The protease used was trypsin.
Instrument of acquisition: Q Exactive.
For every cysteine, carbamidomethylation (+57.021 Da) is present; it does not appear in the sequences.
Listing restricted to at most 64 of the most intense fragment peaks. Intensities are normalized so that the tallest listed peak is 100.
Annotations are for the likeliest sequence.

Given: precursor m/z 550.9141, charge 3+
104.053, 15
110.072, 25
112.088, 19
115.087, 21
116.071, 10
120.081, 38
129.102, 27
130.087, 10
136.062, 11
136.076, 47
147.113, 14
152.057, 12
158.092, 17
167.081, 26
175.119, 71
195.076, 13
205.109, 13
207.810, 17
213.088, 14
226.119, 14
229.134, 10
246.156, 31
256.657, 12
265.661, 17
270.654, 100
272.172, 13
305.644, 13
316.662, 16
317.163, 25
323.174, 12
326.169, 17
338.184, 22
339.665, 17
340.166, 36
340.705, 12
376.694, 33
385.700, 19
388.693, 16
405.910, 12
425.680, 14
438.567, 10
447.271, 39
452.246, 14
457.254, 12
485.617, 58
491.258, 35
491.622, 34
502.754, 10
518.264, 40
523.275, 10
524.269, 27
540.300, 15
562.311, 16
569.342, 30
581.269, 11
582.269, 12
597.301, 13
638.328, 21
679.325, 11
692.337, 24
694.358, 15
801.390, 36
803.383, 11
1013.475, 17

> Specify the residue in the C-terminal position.
That is arginine (R).

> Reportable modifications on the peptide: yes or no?
Yes, the peptide bears phosphorylation on T5.

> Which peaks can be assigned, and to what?
175.12 (y1), 246.16 (y2), 491.26 (y5), 638.33 (y6), 801.39 (y7), 1013.48 (y9), 457.25 (b4), 229.13 (b4++), 425.68 (b7++), 158.09 (y1-NH3), 540.30 (b5-H3PO4), 270.65 (b5-H3PO4++), 376.69 (b7-H3PO4++), 518.26 (precursor-H3PO4+++), 112.09 (immonium R-NH3), 120.08 (immonium F), 136.08 (immonium Y)

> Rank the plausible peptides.
SGRRT(ph)PDYFGSTAR
Est. probability: 85%
Competing matches: nothing close

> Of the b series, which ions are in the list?
b4 and b7.